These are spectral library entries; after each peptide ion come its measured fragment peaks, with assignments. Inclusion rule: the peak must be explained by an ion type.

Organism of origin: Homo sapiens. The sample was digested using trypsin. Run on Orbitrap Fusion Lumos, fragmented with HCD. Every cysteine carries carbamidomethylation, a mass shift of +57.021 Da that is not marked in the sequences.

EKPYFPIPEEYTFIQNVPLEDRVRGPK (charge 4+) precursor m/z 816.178
- 240.134; 36% (b2-H2O)
- 355.197; 14% (b3)
- 356.145; 70% (PEE internal)
- 408.192; 38% (PYF internal)
- 519.207; 20% (PEEY internal)
- 583.836; 27% (y10 2+)
- 618.326; 25% (PYFPI internal)
- 647.319; 18% (b5-H2O)
- 665.329; 27% (b5)
- 690.388; 39% (y12 2+)
- 712.459; 24% (y6)
- 745.911; 34% (y13-NH3 2+)
- 746.409; 39% (y13-NH3 2+ isotope)
- 754.421; 74% (y13 2+)
- 810.964; 83% (y14 2+)
- 875.469; 38% (b7)
- 884.494; 66% (y15 2+)
- 935.022; 53% (y16 2+)
- 1016.552; 31% (y17 2+)
- 1081.072; 34% (y18 2+)
- 1101.560; 15% (b9)
- 1145.590; 13% (y19 2+)
- 1146.097; 23% (y19 2+ isotope)
- 1149.639; 26% (y10-NH3)
- 1185.108; 15% (y20-H2O 2+)
- 1194.117; 59% (y20 2+)
- 1194.621; 100% (y20 2+ isotope)
Match confidence: 99%

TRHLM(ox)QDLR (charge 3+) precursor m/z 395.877
- 110.071; 37% (imm(H))
- 112.087; 9% (imm(R-NH3))
- 157.109; 5% (y1-H2O)
- 158.093; 14% (y1-NH3)
- 175.119; 66% (y1)
- 198.111; 10% (b3 2+)
- 240.146; 5% (b2-H2O)
- 241.130; 27% (b2-NH3)
- 258.156; 38% (b2)
- 271.177; 9% (y2-NH3)
- 288.203; 100% (y2)
- 367.220; 8% (a3)
- 377.204; 6% (b3-H2O)
- 378.189; 4% (b3-NH3)
- 403.230; 11% (y3)
- 480.304; 9% (a4)
- 508.298; 11% (b4)
- 514.262; 13% (y4-NH3)
- 531.288; 12% (y4)
- 591.336; 4% (b5-CH4SO)
- 614.325; 16% (y5-CH4SO)
Match confidence: 99%

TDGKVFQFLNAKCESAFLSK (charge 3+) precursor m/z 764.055
- 159.076; 8% (SA internal)
- 186.124; 98% (GK internal)
- 189.087; 20% (a2)
- 200.139; 12% (AK internal)
- 216.134; 17% (y2-H2O)
- 217.082; 35% (b2)
- 228.134; 9% (LN internal)
- 233.164; 14% (FL-CO internal)
- 234.145; 100% (y2)
- 261.159; 15% (FL internal)
- 276.134; 40% (FQ internal)
- 285.191; 11% (GKV internal)
- 290.080; 9% (CE internal)
- 301.151; 12% (DGK internal)
- 347.229; 33% (y3)
- 375.203; 28% (VFQ internal)
- 384.188; 19% (b4-H2O)
- 402.199; 23% (b4)
- 423.202; 18% (FQF internal)
- 448.149; 9% (CESA internal)
- 483.256; 20% (b5-H2O)
- 494.297; 20% (y4)
- 501.267; 52% (b5)
- 535.270; 8% (y9 2+)
- 565.334; 10% (y5)
- 570.785; 9% (y10 2+)
- 648.335; 14% (b6)
- 652.366; 20% (y6)
- 692.031; 9% (y18 3+)
- 757.886; 13% (y13 2+)
- 758.385; 15% (p-NH3 3+)
- 776.394; 19% (b7)
- 781.407; 14% (y7)
- 895.451; 25% (y15 2+)
- 923.457; 23% (b8)
- 941.439; 55% (y8)
- 944.985; 26% (y16 2+)
- 1037.543; 14% (y18 2+)
- 1069.533; 25% (y9)
- 1140.570; 10% (y10)
- 1237.594; 9% (y11-NH3)
- 1254.613; 29% (y11)
- 1367.696; 10% (y12)
- 1514.763; 10% (y13)
Match confidence: 99%

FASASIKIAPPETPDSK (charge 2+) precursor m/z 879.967
- 147.113; 10% (y1)
- 159.076; 9% (AS internal)
- 169.097; 6% (AP internal)
- 185.092; 5% (PD-CO internal)
- 191.118; 14% (a2)
- 199.107; 6% (TP internal)
- 213.087; 11% (PD internal)
- 216.134; 10% (y2-H2O)
- 219.112; 18% (b2)
- 228.098; 10% (SAS-H2O internal)
- 234.145; 46% (y2)
- 242.186; 7% (IK internal)
- 246.108; 7% (SAS internal)
- 288.134; 14% (b3-H2O)
- 300.119; 8% (PDS internal)
- 306.145; 12% (b3)
- 317.145; 6% (ASAS internal)
- 324.155; 6% (PPE internal)
- 349.171; 10% (y3)
- 359.171; 9% (b4-H2O)
- 425.203; 15% (PPET internal)
- 428.215; 7% (y4-H2O)
- 436.218; 5% (a5)
- 446.225; 48% (y4)
- 464.214; 10% (b5)
- 547.272; 18% (y5)
- 559.288; 8% (b6-H2O)
- 577.297; 6% (b6)
- 637.283; 9% (PPETPD internal)
- 773.368; 16% (y7)
- 800.466; 11% (b8-H2O)
- 818.477; 16% (b8)
- 852.411; 15% (y8-H2O)
- 870.420; 100% (y8)
- 889.514; 16% (b9)
- 941.458; 23% (y9)
- 1054.541; 9% (y10)
- 1182.633; 16% (y11)
Match confidence: 99%

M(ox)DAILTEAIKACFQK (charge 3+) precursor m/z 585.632
- 147.113; 68% (y1)
- 199.071; 37% (b2-CH4SO)
- 258.145; 23% (y2-NH3)
- 263.069; 100% (b2)
- 270.108; 26% (b3-CH4SO)
- 300.155; 24% (DAI internal)
- 302.135; 19% (TEA internal)
- 334.106; 65% (b3)
- 415.218; 25% (LTEA internal)
- 483.267; 15% (y8 2+)
- 496.277; 17% (b5-CH4SO)
- 582.272; 21% (y4)
- 598.310; 56% (y10 2+)
- 653.308; 58% (y5)
- 654.853; 59% (y11 2+)
- 711.396; 25% (y12 2+)
- 746.912; 19% (y13 2+)
- 781.403; 74% (y6)
- 894.484; 33% (y7)
- 965.522; 35% (y8)
- 1094.568; 14% (y9)
- 1195.613; 36% (y10)
Match confidence: 99%

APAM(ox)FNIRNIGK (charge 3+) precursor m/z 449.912
- 120.081; 100% (imm(F))
- 129.102; 83% (y1-H2O)
- 130.086; 35% (y1-NH3)
- 141.102; 74% (a2)
- 143.118; 22% (IG-CO internal)
- 147.113; 36% (y1)
- 169.097; 46% (b2)
- 171.113; 11% (IG internal)
- 186.124; 12% (y2-H2O)
- 187.108; 5% (y2-NH3)
- 200.139; 9% (NI-CO internal)
- 204.134; 33% (y2)
- 219.080; 14% (AM(ox) internal)
- 228.134; 6% (NI internal)
- 240.134; 8% (b3)
- 316.133; 8% (PAM(ox) internal)
- 426.233; 14% (y11 3+)
- 481.282; 6% (y8 2+)
- 481.784; 7% (y8 2+ isotope)
- 522.801; 20% (y9-CH4SO 2+)
- 554.801; 9% (y9 2+)
- 558.320; 24% (y10-CH4SO 2+)
- 587.361; 11% (y5)
- 590.319; 12% (y10 2+)
- 590.820; 15% (y10 2+ isotope)
- 700.448; 7% (y6)
- 814.487; 14% (y7)
- 961.556; 22% (y8)
- 1044.594; 5% (y9-CH4SO)
Match confidence: 99%